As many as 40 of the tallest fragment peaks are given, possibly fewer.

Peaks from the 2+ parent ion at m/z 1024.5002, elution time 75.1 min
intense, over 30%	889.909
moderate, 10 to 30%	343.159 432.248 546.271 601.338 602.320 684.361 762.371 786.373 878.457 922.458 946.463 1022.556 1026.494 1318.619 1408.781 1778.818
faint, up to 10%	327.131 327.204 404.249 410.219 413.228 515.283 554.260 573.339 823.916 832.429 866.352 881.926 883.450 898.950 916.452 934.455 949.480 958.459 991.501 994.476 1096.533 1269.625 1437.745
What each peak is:
| m/z | ion |
|---|---|
| 546.27 | y5 |
| 946.46 | y9 |
| 1778.82 | y15 |
| 889.91 | y15^2 |
| 601.34 | b6 |
| 916.45 | b8 |
| 1318.62 | b11 |
| 573.34 | a6 |
Interpretation: LGVPAYEWWSEALHGVAY
Posterior probability: 90%
Formula: C99H134N22O26
Error: +0.9 ppm
Share of listed intensity explained: 37%
Bonds covered: 6 of 17
Precursor neutral mass: 2046.986 Da
Peptide ends: one end was not made by the enzyme

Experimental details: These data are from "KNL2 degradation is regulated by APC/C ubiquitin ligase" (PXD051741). The sample is from Arabidopsis thaliana. Recorded for this sample: extract: IgG bead affinity purification, in-gel tryptic digest. Digestion enzyme: trypsin. Acquisition instrument: maXis.